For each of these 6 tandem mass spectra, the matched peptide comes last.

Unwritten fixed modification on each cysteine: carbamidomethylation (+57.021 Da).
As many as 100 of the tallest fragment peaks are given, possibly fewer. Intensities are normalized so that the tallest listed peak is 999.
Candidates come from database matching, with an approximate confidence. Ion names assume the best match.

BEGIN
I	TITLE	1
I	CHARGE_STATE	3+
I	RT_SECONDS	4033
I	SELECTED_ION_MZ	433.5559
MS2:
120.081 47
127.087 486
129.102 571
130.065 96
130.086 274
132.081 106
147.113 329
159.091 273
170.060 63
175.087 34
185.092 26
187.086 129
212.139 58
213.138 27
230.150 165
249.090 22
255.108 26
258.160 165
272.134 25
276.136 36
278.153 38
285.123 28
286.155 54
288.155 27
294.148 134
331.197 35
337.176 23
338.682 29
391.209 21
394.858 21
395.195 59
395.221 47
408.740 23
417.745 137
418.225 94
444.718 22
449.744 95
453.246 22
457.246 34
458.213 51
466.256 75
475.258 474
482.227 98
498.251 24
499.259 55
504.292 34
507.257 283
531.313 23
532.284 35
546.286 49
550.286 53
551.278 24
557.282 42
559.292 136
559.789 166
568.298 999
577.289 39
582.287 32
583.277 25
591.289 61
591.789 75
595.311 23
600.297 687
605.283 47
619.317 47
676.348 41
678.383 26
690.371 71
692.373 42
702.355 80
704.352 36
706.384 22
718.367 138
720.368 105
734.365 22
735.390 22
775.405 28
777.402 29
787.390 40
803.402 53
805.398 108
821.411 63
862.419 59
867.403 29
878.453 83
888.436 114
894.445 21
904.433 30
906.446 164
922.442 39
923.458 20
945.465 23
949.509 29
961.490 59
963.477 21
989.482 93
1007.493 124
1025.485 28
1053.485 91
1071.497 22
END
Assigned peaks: 147.11: y_1, 294.15: y_2, 395.20: y_3, 482.23: y_4, 595.31: y_5, 449.74: y_7++, 507.26: y_8++, 600.30: y_9++, 286.16: b_2, 557.28: b_4, 704.35: b_5, 129.10: y_1-H2O, 130.09: y_1-NH3, 230.15: y_2-CH4SO, 276.14: y_2-H2O, 331.20: y_3-CH4SO, 531.31: y_5-CH4SO, 678.38: y_6-CH4SO, 417.75: y_7-CH4SO++, 949.51: y_8-CH4SO, 475.26: y_8-CH4SO++, 498.25: y_8-H2O++, 568.30: y_9-CH4SO++, 591.29: y_9-H2O++, 591.79: y_9-NH3++, 258.16: a_2, 458.21: int. WDR, 504.29: int. RFLS, 532.28: int. DRFL, 605.28: int. WDRF, 120.08: Imm-F, 159.09: Imm-W
Putative IDs: {"VWDRFLSTM(+15.99)K": 0.99}
Mods: oxidation on M9
Cleavages seen: 9 of 9
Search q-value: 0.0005
Stretches of unproven order: none

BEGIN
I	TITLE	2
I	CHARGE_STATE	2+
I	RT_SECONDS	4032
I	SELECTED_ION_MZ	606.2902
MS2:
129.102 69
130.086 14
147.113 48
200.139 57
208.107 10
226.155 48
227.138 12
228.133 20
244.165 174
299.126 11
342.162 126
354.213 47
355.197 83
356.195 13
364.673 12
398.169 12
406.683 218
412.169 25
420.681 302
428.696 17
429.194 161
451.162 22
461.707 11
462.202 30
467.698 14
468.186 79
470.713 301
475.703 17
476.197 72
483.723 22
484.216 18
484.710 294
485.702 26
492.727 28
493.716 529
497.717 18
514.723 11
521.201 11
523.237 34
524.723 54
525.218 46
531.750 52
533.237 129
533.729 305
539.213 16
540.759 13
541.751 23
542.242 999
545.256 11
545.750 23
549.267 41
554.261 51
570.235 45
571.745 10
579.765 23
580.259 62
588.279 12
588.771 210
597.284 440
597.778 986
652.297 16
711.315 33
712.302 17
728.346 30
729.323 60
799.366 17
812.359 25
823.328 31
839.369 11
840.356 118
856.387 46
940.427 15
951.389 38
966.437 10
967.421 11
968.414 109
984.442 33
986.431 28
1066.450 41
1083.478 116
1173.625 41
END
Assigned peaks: 147.11: y_1, 244.17: y_2, 986.43: y_8, 493.72: y_8++, 1083.48: y_9, 542.24: y_9++, 226.16: b_2, 839.37: b_7, 968.41: b_8, 484.71: b_8++, 533.24: b_9++, 129.10: y_1-H2O, 130.09: y_1-NH3, 227.14: y_2-NH3, 355.20: y_3-H2O, 1066.45: y_9-NH3, 533.73: y_9-NH3++, 356.20: b_3-NH3, 951.39: b_8-NH3, 475.70: b_8-H2O++, 476.20: b_8-NH3++, 524.72: b_9-NH3++, 597.28: prec-H2O++, 597.78: prec-NH3++, 521.20: int. FM(+15.99)EP
Putative IDs: {"KPFGDFM(+15.99)EPK": 0.85}
Mods: oxidation on M7
Cleavages seen: 5 of 9
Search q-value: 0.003
Stretches of unproven order: F3-M7

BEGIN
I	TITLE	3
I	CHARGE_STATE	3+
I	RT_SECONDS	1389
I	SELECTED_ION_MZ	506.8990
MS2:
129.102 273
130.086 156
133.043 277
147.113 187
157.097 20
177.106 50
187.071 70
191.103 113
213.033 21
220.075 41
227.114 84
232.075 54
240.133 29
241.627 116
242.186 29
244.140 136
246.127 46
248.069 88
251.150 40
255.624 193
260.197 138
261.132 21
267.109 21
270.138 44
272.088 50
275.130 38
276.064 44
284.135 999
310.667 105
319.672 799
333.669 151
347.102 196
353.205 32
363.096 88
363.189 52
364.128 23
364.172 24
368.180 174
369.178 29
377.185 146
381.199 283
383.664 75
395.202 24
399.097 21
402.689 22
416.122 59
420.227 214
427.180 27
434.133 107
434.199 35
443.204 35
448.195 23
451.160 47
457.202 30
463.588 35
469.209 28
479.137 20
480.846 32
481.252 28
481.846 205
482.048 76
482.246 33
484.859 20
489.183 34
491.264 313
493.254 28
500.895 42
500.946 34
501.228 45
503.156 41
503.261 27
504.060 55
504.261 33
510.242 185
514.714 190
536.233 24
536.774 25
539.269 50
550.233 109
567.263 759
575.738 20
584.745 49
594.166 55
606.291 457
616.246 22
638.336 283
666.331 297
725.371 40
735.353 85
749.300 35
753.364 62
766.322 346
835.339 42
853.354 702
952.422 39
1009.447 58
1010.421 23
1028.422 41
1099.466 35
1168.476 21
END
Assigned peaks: 147.11: y_1, 260.20: y_2, 420.23: y_3, 491.26: y_4, 606.29: y_5, 766.32: y_6, 383.66: y_6++, 853.35: y_7, 427.18: y_7++, 952.42: y_8, 1009.45: y_9, 244.14: b_2, 381.20: b_3, 191.10: b_3++, 510.24: b_4, 255.62: b_4++, 567.26: b_5, 284.14: b_5++, 666.33: b_6, 333.67: b_6++, 753.36: b_7, 377.19: b_7++, 457.20: b_8++, 1028.42: b_9, 514.71: b_9++, 1099.47: b_10, 550.23: b_10++, 129.10: y_1-H2O, 130.09: y_1-NH3, 242.19: y_2-H2O, 749.30: y_6-NH3, 835.34: y_7-H2O, 227.11: b_2-NH3, 363.19: b_3-H2O, 364.17: b_3-NH3, 275.13: b_5-H2O++, 735.35: b_7-H2O, 368.18: b_7-H2O++, 448.20: b_8-H2O++, 353.21: a_3, 482.25: a_4, 539.27: a_5, 638.34: a_6, 725.37: a_7, 500.90: prec-H2O+++, 157.10: int. GV, 187.07: int. EG, 220.08: int. SC-CO, 232.08: int. AC, 248.07: int. SC, 267.11: int. HE, 276.06: int. CD, 347.10: int. CDA, 363.10: int. SCD, 434.13: int. SCDA, 133.04: Imm-C(cam), 501.23: prec-H2O+++ isotope
Putative IDs: {"SRHEGVSCDACLK": 0.99}
Mods: only the fixed ones
Cleavages seen: 11 of 12
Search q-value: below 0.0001
Stretches of unproven order: S1-R2

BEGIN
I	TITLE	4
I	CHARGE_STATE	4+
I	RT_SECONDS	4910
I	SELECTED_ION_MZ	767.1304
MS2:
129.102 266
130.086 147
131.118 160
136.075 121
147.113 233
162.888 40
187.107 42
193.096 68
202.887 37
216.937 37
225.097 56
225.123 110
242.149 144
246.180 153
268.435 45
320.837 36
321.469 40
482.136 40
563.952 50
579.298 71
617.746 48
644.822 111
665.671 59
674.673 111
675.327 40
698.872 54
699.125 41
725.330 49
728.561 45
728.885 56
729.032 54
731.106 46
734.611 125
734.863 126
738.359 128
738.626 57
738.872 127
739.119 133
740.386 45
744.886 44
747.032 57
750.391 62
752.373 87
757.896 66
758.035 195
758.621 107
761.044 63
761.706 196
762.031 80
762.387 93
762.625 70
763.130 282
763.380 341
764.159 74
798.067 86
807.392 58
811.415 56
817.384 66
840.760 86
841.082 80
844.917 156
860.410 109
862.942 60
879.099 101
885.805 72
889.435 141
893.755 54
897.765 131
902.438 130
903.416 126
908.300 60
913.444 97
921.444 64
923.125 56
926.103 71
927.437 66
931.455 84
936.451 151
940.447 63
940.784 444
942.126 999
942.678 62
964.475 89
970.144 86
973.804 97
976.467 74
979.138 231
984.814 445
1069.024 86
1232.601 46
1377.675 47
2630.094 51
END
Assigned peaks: 147.11: y_1, 246.18: y_2, 644.82: y_10++, 844.92: y_14++, 902.44: y_15++, 1069.02: y_18++, 942.13: y_24+++, 984.81: y_25+++, 242.15: b_2, 1377.68: b_12, 889.44: b_16++, 897.77: b_23+++, 940.78: b_24+++, 973.80: b_25+++, 129.10: y_1-H2O, 130.09: y_1-NH3, 225.12: b_2-NH3, 762.63: prec-H2O++++
Putative IDs: {"IQSAPRFESVFDLATDRQRCTPDEVK": 0.90}
Mods: only the fixed ones
Cleavages seen: 9 of 25
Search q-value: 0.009
Stretches of unproven order: S3-E8, S9-F11, L13-D16, R17-D23

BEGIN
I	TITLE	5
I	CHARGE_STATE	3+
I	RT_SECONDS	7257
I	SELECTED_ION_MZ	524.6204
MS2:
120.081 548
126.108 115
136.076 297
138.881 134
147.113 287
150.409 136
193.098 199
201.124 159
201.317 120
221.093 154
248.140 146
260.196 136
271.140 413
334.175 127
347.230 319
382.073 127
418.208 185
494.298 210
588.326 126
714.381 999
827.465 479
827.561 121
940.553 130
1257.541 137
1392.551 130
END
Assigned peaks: 147.11: y_1, 260.20: y_2, 347.23: y_3, 494.30: y_4, 714.38: y_6, 827.47: y_7, 940.55: y_8, 271.14: b_3, 418.21: b_4, 193.10: int. GY-CO, 201.12: int. SL, 221.09: int. GY, 334.18: int. LGY, 120.08: Imm-F, 136.08: Imm-Y
Putative IDs: {"AAQFVDLLGYFSLK": 0.99}
Mods: none
Cleavages seen: 9 of 13
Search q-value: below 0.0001
Stretches of unproven order: A1-Q3, V5-D6, G9-Y10

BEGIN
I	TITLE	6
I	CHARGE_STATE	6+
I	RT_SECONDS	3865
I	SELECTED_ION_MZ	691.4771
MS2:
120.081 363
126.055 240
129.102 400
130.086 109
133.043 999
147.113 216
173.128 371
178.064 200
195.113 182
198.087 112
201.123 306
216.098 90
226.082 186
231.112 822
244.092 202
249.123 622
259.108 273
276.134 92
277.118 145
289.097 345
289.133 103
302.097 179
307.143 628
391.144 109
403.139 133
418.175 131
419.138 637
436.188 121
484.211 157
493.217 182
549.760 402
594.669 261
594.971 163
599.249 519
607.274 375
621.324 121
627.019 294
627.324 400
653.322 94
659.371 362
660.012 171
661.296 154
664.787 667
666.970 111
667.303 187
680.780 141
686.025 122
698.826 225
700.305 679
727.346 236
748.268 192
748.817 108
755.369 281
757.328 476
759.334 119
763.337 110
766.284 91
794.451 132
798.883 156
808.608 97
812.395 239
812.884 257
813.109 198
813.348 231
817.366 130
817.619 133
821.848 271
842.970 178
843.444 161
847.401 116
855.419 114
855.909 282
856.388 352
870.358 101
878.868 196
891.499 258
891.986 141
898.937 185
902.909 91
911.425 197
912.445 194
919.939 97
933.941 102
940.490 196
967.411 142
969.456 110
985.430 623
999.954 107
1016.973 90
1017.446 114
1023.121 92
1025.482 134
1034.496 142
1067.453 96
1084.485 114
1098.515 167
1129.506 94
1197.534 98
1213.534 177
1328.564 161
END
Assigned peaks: 147.11: y_1, 307.14: y_2, 436.19: y_3, 599.25: y_4, 727.35: y_5, 856.39: y_6, 985.43: y_7, 493.22: y_7++, 1098.52: y_8, 549.76: y_8++, 1213.53: y_9, 607.27: y_9++, 1328.56: y_10, 664.79: y_10++, 700.31: y_11++, 757.33: y_12++, 821.85: y_13++, 878.87: y_14++, 277.12: b_2, 766.28: b_6, 129.10: y_1-H2O, 130.09: y_1-NH3, 289.13: y_2-H2O, 418.18: y_3-H2O, 967.41: y_7-H2O, 484.21: y_7-H2O++, 748.82: y_12-NH3++, 870.36: y_14-NH3++, 259.11: b_2-H2O, 419.14: b_3-H2O, 748.27: b_6-H2O, 249.12: a_2, 173.13: int. SI-CO, 201.12: int. SI, 216.10: int. NE-CO, 226.08: int. NE-H2O, 244.09: int. NE, 289.10: int. CQ, 302.10: int. ADD, 403.14: int. CQN, 120.08: Imm-F, 133.04: Imm-C(cam)
Putative IDs: {"EFCQNSITVTHVDKRDDDNLNENADDIEEKYECK": 0.90}
Mods: only the fixed ones
Cleavages seen: 16 of 33
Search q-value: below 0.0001
Stretches of unproven order: E1-F2, C3-S6, I7-L20

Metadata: Digestion of the proteins employed trypsin. MS instrument: Orbitrap Exploris 480 | fragmentation: HCD.